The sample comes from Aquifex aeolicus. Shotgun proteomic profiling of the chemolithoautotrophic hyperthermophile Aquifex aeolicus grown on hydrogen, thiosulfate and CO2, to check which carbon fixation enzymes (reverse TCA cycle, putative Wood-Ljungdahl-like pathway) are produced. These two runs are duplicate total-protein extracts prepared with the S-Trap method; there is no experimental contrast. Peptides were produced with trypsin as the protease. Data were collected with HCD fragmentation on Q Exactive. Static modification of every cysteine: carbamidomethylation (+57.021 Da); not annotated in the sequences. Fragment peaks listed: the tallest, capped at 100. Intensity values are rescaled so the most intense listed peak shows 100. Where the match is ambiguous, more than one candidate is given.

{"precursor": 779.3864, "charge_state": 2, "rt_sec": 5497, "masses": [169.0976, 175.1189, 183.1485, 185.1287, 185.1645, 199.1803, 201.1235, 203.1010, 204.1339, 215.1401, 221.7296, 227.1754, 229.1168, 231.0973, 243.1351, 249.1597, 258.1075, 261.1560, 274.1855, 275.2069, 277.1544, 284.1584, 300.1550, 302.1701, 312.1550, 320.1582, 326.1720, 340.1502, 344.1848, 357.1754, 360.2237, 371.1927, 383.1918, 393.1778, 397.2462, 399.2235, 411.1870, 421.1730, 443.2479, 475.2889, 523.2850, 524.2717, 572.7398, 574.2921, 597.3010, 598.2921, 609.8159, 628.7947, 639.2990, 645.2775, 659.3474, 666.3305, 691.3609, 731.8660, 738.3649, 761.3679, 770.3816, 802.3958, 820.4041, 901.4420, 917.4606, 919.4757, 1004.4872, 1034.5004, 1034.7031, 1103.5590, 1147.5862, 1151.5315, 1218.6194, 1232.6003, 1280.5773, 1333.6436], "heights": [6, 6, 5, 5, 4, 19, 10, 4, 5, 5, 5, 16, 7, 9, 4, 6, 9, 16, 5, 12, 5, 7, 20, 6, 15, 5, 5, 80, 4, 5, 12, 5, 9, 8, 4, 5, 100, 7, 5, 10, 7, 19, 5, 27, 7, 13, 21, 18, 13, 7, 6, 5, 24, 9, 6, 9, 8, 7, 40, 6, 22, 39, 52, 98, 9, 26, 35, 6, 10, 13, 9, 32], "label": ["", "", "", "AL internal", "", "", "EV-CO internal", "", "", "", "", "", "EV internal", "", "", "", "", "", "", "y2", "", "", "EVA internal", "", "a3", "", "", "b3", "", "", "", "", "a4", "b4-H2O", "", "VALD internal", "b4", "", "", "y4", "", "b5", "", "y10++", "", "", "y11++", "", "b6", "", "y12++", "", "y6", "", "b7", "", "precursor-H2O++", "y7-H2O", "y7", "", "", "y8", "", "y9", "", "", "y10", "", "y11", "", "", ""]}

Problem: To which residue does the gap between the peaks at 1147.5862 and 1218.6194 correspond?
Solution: With a residue mass of 71.0371, alanine (A) matches the gap of 71.0332.

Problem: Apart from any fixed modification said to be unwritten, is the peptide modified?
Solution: Yes, it carries cyclisation to pyroglutamate on the N-terminus.

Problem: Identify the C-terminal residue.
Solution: Lysine (K)

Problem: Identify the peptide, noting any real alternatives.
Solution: (pyro)-QEVALDVESEAEKK [confident, 99%]

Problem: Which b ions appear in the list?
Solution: b3, b4, b5, b6 and b7.

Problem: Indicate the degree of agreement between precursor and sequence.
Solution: A theoretical m/z of 779.3858 puts the error at +0.8 ppm.